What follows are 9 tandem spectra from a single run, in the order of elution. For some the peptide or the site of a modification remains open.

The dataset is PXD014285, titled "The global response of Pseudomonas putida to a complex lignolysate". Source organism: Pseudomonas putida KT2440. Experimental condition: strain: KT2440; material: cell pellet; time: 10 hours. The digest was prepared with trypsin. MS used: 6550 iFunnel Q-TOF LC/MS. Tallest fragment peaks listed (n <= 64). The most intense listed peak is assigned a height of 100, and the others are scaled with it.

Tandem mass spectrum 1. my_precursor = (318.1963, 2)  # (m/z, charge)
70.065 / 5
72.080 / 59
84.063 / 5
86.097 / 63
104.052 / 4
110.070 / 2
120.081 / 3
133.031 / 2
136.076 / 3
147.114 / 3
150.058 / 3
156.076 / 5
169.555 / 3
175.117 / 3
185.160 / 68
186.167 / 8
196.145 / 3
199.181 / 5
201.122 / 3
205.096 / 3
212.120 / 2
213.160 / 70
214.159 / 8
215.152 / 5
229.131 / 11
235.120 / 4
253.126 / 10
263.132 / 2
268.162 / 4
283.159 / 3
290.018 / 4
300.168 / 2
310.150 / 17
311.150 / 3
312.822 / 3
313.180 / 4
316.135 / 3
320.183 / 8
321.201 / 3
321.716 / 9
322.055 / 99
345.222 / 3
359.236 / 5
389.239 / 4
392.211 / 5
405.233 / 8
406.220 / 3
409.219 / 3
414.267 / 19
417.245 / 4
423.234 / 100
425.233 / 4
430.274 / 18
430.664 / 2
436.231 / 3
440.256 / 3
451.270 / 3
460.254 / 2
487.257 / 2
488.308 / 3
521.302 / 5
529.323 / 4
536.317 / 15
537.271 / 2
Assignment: unidentified

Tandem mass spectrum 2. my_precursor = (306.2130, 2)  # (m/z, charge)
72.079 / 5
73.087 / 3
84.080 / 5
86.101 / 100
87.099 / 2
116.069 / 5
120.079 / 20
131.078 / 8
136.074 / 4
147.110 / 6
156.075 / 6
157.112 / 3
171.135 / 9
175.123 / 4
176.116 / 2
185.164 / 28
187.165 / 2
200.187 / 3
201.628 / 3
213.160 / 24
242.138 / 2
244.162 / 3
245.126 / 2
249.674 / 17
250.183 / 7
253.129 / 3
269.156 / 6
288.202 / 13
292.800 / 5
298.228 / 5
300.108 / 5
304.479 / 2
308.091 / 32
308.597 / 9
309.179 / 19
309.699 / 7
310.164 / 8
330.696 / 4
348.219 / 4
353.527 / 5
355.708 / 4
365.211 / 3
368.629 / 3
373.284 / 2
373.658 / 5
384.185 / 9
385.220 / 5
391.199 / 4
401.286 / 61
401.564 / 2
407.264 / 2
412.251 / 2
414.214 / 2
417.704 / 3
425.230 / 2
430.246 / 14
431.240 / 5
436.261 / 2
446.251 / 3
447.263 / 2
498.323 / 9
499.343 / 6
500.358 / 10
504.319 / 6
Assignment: not identified

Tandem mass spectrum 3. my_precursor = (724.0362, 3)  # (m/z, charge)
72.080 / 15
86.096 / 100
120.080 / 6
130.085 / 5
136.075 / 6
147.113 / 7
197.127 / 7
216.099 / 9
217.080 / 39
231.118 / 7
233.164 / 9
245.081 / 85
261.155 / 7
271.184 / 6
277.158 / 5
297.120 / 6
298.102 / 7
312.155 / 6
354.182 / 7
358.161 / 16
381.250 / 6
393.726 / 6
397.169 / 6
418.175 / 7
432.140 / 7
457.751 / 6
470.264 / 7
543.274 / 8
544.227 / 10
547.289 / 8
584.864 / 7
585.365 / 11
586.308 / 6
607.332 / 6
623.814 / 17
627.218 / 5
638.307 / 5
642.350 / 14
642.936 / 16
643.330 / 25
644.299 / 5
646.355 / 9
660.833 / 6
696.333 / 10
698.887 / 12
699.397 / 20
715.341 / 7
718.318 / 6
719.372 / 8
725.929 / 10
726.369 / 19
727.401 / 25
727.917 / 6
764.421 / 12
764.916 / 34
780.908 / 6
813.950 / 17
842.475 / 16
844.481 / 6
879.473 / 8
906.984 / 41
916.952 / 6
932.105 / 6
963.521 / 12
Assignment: DEIGEVMLAIQEGAKPEAAAK (prob. 90%)
Chemical formula: C93H156N24O33S; Calculated monoisotopic mass: 2169.0987 Da; Backbone bonds with an ion: 8 of 20; From protein: Choline / betaine / carnitine ABC transporter-substrate binding protein BetX (betX, Q88M34); Taxon: Pseudomonas putida
Assigned peaks:
mz,ion
147.113,y1
842.475,y9
642.350,y13++
698.887,y14++
764.421,y15++
813.950,y16++
906.984,y18++
963.521,y19++
245.081,b2
358.161,b3
544.227,b5
130.085,y1-NH3
397.169,b4-H2O
217.080,a2
231.118,int VM
72.080,imm(V)
86.096,imm(L/I)

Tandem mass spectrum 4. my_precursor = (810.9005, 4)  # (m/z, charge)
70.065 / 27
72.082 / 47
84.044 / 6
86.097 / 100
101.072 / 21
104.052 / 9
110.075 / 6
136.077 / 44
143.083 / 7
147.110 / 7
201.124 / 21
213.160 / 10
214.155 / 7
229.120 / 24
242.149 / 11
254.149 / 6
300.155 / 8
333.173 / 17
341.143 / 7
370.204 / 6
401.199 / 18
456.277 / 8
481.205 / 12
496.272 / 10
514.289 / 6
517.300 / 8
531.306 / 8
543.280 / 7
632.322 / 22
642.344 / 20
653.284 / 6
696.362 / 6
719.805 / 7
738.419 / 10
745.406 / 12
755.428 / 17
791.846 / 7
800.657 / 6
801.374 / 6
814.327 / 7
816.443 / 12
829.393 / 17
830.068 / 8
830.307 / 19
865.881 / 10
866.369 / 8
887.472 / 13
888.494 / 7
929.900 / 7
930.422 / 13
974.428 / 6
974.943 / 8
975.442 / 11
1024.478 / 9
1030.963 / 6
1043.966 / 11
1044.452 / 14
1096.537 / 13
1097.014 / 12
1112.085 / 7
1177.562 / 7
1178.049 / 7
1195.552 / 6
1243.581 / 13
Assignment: VEATLQIPGGEVVANAEHEDMYAAIDALADK (prob. 90%)
Chemical formula: C140H222N36O50S; Calculated monoisotopic mass: 3239.5656 Da; Backbone bonds with an ion: 14 of 30; From protein: Ribosome hibernation promoting factor (hpf, P0A147); Taxon: Pseudomonas putida
Assigned peaks:
mz,ion
147.110,y1
333.173,y3
517.300,y5
632.322,y6
745.406,y7
816.443,y8
887.472,y9
974.428,y18++
1243.581,y24++
829.393,y24+++
229.120,b2
300.155,b3
401.199,b4
514.289,b5
642.344,b6
755.428,b7
1177.562,b22++
929.900,y17-H2O++
930.422,y17-NH3++
496.272,b5-H2O
201.124,a2
214.155,int LQ-CO
242.149,int LQ
341.143,int PGGE
456.277,int TLQI
70.065,imm(P)
72.082,imm(V)
84.044,imm(E-H2O)
86.097,imm(L/I)
101.072,imm(Q)
104.052,imm(M)
136.077,imm(Y)

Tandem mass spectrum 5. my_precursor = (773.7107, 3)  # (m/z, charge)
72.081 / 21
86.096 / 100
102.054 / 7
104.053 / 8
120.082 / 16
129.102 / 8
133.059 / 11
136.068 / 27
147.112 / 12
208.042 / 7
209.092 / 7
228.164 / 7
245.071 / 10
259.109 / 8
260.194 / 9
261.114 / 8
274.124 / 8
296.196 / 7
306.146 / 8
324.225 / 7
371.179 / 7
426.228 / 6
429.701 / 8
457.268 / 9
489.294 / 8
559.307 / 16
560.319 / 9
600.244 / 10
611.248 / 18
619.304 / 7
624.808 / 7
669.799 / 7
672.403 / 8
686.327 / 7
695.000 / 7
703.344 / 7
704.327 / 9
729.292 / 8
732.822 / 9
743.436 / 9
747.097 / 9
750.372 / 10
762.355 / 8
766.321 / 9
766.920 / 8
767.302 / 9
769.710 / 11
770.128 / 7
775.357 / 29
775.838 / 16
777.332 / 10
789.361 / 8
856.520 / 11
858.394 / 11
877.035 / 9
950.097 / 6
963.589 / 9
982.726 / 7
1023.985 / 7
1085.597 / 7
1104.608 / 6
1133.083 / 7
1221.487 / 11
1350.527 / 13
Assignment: QENLDEFTDEEILALANNLK (prob. 45%); QENLDEFTDEEIIALANNLK (prob. 45%)
The sequence fits with Ile and with Leu.
Assigned peaks under the best match:
mz,ion
147.112,y1
260.194,y2
672.403,y6
743.436,y7
856.520,y8
1221.487,b10
1350.527,b11
129.102,y1-H2O
86.096,imm(L/I)
102.054,imm(E)
120.082,imm(F)

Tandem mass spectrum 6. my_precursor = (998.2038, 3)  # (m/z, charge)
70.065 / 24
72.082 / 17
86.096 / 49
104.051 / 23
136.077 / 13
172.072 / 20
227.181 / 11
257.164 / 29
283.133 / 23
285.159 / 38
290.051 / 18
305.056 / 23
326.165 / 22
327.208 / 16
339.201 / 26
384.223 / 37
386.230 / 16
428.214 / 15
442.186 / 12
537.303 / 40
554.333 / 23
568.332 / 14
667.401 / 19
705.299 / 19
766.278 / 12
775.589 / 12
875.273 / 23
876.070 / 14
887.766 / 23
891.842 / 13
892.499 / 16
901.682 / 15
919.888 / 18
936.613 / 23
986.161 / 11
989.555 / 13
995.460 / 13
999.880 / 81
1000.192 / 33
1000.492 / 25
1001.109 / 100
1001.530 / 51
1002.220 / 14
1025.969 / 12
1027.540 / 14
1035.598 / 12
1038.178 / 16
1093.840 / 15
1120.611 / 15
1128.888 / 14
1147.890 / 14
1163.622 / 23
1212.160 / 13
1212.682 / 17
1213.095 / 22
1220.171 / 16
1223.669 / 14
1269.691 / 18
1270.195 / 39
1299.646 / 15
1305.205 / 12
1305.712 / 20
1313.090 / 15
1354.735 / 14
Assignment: GNLVAVISDGTAILGLGDLGPLASKPVMEGK (prob. 60%)
Assigned peaks:
mz,ion
1163.622,y24++
1220.171,y25++
1269.691,y26++
1305.205,y27++
1354.735,y28++
172.072,b2
285.159,b3
384.223,b4
554.333,b6
667.401,b7
1027.540,b11
537.303,b6-NH3
257.164,a3
339.201,int GPLA
70.065,imm(P)
72.082,imm(V)
86.096,imm(L/I)
104.051,imm(M)
1270.195,y26++ isotope
1305.712,y27++ isotope

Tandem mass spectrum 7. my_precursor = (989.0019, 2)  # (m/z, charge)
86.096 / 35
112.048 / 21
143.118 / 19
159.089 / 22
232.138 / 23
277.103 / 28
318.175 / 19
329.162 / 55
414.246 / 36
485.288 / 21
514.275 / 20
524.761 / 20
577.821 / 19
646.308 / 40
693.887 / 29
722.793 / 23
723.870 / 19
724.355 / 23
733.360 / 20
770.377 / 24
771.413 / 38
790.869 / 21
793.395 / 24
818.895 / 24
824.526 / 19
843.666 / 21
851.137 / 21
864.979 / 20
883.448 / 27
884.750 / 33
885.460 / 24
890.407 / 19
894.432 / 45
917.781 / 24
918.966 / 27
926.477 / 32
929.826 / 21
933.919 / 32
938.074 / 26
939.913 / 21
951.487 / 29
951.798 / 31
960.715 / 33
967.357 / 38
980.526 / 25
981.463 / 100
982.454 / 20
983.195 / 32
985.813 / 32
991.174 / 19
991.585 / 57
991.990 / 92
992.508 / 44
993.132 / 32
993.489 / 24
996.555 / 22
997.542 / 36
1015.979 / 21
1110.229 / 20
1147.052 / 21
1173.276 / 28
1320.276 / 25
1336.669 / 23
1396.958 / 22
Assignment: AAWLAQELLSTFADDLGR (prob. 70%); AAWLAQELLSTFGDDLAR (prob. 20%)
Another sequence also explains some of the peaks.
Assigned peaks under the best match:
mz,ion
232.138,y2
646.308,y6
793.395,y7
894.432,y8
981.463,y9
1336.669,y12
329.162,b3
770.377,b7
996.555,b9
723.870,y13-H2O++
724.355,y13-NH3++
86.096,imm(L/I)
159.089,imm(W)

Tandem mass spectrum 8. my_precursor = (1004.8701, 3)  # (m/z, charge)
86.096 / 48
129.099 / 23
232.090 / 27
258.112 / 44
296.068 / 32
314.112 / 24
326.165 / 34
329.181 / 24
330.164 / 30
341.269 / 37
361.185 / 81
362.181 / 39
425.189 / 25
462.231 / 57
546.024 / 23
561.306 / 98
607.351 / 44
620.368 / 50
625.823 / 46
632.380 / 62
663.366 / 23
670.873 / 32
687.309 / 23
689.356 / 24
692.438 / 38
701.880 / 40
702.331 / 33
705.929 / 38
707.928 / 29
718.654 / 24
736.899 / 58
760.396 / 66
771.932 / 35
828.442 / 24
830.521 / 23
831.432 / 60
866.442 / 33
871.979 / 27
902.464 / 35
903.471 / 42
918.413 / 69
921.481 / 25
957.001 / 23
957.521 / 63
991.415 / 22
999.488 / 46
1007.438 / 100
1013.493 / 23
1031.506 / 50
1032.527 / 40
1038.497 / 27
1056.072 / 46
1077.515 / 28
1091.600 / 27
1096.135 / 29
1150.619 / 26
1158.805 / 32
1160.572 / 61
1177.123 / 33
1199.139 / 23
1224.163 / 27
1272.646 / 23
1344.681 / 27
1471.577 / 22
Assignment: VVPPNIPIPALAEVQMALQEAAAQVTGER (prob. 90%)
Chemical formula: C133H222N36O41S; Calculated monoisotopic mass: 3011.6114 Da; Backbone bonds with an ion: 11 of 28; From protein: AMP nucleosidase (amn, Q88DP5); Taxon: Pseudomonas putida
Assigned peaks:
mz,ion
361.185,y3
462.231,y4
561.306,y5
689.356,y6
760.396,y7
831.432,y8
902.464,y9
1031.506,y10
1272.646,y12
620.368,b6
830.521,b8
1013.493,y10-H2O
999.488,y19-NH3++
329.181,int QVT
632.380,int PPNIPI
86.096,imm(L/I)

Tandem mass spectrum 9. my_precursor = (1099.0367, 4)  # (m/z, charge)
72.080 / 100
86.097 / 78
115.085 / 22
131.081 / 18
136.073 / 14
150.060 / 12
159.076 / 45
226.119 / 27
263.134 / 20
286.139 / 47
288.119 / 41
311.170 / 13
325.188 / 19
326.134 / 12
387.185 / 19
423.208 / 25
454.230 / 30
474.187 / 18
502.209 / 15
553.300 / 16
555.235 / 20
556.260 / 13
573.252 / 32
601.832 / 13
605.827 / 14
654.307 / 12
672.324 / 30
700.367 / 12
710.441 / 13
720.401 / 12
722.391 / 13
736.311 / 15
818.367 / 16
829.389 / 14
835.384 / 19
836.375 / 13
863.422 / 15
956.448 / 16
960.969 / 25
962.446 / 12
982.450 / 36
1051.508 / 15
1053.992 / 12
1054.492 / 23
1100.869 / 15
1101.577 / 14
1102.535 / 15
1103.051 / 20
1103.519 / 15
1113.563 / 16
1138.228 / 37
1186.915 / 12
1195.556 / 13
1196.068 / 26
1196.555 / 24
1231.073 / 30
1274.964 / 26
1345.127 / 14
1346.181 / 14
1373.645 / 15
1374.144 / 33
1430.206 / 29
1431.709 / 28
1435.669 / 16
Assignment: SAEVDAVYFPQVEVIGDIANSVWQISEALTDTAHWDFNR (prob. 90%)
Chemical formula: C198H290N50O64; Calculated monoisotopic mass: 4392.0975 Da; Backbone bonds with an ion: 14 of 38; From protein: Acetolactate synthase large subunit (H4C47_08490, A0A1X0ZYA0); Taxon: Pseudomonas putida
Assigned peaks:
mz,ion
1195.556,y20++
1231.073,y21++
1345.127,y23++
1373.645,y24++
1430.206,y25++
1186.915,y31+++
159.076,b2
288.119,b3
387.185,b4
502.209,b5
573.252,b6
672.324,b7
835.384,b8
982.450,b9
1435.669,b13
555.235,b6-H2O
654.307,b7-H2O
131.081,a2
226.119,int PQ
286.139,int VDA
325.188,int PQV
454.230,int PQVE
553.300,int PQVEV
72.080,imm(V)
86.097,imm(L/I)
136.073,imm(Y)
1196.068,y20++ isotope
1374.144,y24++ isotope